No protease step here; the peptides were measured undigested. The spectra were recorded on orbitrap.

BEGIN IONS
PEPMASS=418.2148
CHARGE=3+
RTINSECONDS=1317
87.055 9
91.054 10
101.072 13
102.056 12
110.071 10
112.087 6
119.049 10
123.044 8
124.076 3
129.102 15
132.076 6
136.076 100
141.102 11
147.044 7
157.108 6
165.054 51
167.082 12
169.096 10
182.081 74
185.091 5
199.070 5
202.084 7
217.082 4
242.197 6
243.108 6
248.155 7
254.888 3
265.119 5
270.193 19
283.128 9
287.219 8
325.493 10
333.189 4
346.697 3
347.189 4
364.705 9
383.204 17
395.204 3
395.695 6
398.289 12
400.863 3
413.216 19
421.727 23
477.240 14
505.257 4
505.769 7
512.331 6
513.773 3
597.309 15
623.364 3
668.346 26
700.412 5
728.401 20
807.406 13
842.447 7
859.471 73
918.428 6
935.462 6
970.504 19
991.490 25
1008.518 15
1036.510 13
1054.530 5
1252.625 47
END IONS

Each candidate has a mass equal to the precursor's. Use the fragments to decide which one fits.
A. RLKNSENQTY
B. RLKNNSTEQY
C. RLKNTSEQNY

A; RLKNSENQTY.

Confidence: confident, 99%
Annotated peaks: N immonium = 87.06; Q immonium = 101.07; E immonium = 102.06; R-NH3 immonium = 112.09; Y immonium = 136.08; y1 = 182.08; a2 = 242.20; b4-NH3^2 = 248.16; y2-H2O = 265.12; b2 = 270.19; y2 = 283.13; b6^2 = 364.71; b3 = 398.29; b7-NH3^2 = 413.22; b7^2 = 421.73; b8-NH3^2 = 477.24; b4 = 512.33; a6 = 700.41; b6 = 728.40; b7 = 842.45; b8 = 970.50; b9-NH3 = 1054.53; prec = 1252.63